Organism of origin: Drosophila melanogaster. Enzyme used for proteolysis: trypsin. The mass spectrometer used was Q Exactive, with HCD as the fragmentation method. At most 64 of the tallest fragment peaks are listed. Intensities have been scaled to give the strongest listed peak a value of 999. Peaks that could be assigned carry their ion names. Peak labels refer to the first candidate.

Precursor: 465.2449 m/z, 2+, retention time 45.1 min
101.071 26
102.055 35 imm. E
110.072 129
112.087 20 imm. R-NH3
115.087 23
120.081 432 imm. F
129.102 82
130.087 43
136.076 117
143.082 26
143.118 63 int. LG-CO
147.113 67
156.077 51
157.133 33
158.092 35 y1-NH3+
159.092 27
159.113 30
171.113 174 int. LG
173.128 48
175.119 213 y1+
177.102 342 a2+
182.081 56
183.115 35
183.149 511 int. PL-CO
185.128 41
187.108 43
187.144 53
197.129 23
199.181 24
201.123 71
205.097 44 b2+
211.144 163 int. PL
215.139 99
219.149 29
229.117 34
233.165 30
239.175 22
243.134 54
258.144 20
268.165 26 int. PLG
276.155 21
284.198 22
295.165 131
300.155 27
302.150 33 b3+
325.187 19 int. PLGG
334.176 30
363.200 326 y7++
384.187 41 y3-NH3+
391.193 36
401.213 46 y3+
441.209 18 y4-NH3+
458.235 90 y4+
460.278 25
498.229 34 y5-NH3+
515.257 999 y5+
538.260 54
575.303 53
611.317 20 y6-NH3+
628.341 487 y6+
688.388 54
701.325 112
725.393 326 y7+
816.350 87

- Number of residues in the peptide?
  It has 9 residues.

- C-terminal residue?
  That is arginine (R).

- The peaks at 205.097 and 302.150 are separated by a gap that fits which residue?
  They sit 97.053 apart, and that matches proline (P) (residue mass 97.053).

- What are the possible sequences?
  GFPLGGPER
Certainty: confident, 99%